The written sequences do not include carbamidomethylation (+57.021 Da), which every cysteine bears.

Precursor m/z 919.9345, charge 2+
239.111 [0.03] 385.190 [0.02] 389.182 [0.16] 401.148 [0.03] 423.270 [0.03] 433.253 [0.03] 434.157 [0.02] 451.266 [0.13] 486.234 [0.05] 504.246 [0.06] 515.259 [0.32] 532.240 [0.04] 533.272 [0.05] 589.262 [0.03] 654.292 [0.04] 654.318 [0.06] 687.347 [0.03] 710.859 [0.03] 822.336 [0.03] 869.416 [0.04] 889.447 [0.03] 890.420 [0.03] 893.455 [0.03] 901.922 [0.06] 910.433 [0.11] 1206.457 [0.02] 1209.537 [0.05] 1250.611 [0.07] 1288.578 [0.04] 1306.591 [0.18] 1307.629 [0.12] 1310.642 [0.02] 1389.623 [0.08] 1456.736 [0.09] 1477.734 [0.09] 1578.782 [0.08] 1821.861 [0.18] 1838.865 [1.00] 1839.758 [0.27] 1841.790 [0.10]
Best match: EMTGIGPSTTTETDTVAK
Confidence: 90%
Mods: none | Elemental formula: C75H127N19O32S | Explained intensity: 47% | Bonds covered: 6 of 17 | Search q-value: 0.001 | Measured neutral mass: 1837.854 Da | Residues the ladder does not order: E1-M2, P7-T13, D14-K18
Fragment matches:
239.111 [0.03][unknown] 385.190 [0.02][unknown] 389.182 [0.16][unknown] 401.148 [0.03][b4-H2O] 423.270 [0.03][unknown] 433.253 [0.03][unknown] 434.157 [0.02][unknown] 451.266 [0.13][unknown] 486.234 [0.05][unknown] 504.246 [0.06][a5] 515.259 [0.32][unknown] 532.240 [0.04][b5] 533.272 [0.05][unknown] 589.262 [0.03][b6] 654.292 [0.04][unknown] 654.318 [0.06][y13^2] 687.347 [0.03][unknown] 710.859 [0.03][y14^2] 822.336 [0.03][unknown] 869.416 [0.04][unknown] 889.447 [0.03][unknown] 890.420 [0.03][unknown] 893.455 [0.03][unknown] 901.922 [0.06][unknown] 910.433 [0.11][unknown] 1206.457 [0.02][unknown] 1209.537 [0.05][unknown] 1250.611 [0.07][y12] 1288.578 [0.04][b13-H2O] 1306.591 [0.18][b13] 1307.629 [0.12][y13] 1310.642 [0.02][unknown] 1389.623 [0.08][unknown] 1456.736 [0.09][unknown] 1477.734 [0.09][y15] 1578.782 [0.08][y16] 1821.861 [0.18][unknown] 1838.865 [1.00][prec] 1839.758 [0.27][unknown] 1841.790 [0.10][unknown]

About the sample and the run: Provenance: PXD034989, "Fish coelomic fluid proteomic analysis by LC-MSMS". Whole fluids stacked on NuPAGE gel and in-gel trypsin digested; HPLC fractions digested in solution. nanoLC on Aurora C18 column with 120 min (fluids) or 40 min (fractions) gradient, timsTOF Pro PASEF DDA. Digestion protease: trypsin. Spectra from timsTOF Pro.